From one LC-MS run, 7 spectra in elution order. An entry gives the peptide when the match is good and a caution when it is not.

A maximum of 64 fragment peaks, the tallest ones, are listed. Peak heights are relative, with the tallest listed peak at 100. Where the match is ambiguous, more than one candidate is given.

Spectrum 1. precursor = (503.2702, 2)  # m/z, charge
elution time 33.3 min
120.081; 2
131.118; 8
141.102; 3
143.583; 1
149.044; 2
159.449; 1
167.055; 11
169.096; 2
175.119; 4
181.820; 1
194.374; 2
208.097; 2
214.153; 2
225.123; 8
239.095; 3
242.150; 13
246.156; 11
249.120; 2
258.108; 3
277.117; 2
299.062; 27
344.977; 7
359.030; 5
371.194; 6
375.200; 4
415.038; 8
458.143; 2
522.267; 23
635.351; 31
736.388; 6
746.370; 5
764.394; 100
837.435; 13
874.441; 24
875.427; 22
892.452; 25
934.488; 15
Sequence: IQEIFEAR - 0.98
Formula: C45H72N12O14
Bond coverage: 7 of 7
Marked peaks:
| m/z | ion |
|---|---|
| 175.119 | y1 |
| 246.156 | y2 |
| 375.200 | y3 |
| 522.267 | y4 |
| 635.351 | y5 |
| 764.394 | y6 |
| 892.452 | y7 |
| 242.150 | b2 |
| 371.194 | b3 |
| 874.441 | y7-H2O |
| 875.427 | y7-NH3 |
| 225.123 | b2-NH3 |
| 214.153 | a2 |
| 258.108 | int(QE) |
| 277.117 | int(FE) |
| 120.081 | imm(F) |

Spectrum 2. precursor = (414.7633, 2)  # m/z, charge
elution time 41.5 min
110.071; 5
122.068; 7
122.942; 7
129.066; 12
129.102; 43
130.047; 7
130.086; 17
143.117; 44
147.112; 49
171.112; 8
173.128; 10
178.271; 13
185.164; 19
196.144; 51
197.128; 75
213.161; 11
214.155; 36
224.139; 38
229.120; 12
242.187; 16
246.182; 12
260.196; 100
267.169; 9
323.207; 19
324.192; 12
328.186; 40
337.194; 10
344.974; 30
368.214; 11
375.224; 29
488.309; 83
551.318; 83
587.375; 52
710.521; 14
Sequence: QIVLDLK - 0.95
Formula: C38H69N9O11
Bond coverage: 5 of 6
Marked peaks:
| m/z | ion |
|---|---|
| 147.112 | y1 |
| 260.196 | y2 |
| 375.224 | y3 |
| 488.309 | y4 |
| 587.375 | y5 |
| 129.102 | y1-H2O |
| 130.086 | y1-NH3 |
| 242.187 | y2-H2O |
| 224.139 | b2-H2O |
| 323.207 | b3-H2O |
| 324.192 | b3-NH3 |
| 551.318 | b5-H2O |
| 214.155 | a2 |
| 185.164 | int(IV-CO) |
| 213.161 | int(IV) |
| 229.120 | int(LD) |
| 328.186 | int(VLD) |

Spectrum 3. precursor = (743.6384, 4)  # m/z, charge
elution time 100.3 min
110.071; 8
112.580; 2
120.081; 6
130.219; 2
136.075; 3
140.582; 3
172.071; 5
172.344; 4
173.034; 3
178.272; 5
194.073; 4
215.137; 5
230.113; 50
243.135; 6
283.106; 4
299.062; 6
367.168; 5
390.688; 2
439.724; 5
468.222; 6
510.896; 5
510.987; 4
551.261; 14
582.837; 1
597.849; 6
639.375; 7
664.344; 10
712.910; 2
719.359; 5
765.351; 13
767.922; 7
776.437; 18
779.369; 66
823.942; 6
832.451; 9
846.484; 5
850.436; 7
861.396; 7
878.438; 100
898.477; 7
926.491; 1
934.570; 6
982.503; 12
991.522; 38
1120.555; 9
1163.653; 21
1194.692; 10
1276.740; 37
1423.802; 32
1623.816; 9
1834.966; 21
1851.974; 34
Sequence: unknown

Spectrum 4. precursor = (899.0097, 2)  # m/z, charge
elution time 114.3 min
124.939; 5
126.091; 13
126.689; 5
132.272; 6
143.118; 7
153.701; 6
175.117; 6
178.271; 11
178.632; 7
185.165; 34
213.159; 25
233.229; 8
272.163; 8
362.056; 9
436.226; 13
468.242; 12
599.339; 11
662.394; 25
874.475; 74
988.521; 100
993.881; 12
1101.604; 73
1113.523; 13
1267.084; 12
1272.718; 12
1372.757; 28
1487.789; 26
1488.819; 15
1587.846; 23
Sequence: not identified

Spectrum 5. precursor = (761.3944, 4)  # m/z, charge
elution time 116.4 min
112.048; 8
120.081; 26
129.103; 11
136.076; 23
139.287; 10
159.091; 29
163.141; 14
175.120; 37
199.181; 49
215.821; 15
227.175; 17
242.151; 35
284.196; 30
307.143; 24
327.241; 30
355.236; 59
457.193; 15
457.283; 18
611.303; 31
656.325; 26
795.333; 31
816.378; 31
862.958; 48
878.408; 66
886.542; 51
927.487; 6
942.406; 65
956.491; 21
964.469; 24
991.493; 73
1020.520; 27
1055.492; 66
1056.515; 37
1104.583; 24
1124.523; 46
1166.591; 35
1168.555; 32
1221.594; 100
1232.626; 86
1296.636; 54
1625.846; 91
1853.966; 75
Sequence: no confident match

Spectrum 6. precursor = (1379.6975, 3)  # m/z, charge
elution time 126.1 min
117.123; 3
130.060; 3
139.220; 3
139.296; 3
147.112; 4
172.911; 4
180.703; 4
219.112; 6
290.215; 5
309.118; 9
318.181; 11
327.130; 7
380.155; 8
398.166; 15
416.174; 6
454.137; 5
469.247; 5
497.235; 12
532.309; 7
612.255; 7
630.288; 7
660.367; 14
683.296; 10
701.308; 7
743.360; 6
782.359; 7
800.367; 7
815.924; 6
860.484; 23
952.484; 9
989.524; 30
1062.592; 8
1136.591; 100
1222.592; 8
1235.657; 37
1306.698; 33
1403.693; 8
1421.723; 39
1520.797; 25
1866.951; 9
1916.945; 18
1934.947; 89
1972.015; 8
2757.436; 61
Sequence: no peptide assigned

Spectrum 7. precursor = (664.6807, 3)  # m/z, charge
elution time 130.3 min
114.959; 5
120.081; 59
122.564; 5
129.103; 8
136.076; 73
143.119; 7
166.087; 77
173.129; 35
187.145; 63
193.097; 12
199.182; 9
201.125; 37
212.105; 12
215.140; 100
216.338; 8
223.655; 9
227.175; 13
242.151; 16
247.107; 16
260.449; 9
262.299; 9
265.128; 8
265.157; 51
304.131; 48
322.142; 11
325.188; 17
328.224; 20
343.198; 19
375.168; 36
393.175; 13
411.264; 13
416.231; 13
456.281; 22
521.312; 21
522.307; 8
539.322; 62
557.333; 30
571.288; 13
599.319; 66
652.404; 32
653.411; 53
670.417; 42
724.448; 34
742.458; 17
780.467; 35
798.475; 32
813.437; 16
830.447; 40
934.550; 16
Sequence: unknown

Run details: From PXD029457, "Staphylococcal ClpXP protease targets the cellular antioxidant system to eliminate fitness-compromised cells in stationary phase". Sample source (organism): Staphylococcus aureus. Digestion was done with trypsin. Spectra were acquired on Orbitrap Fusion Lumos.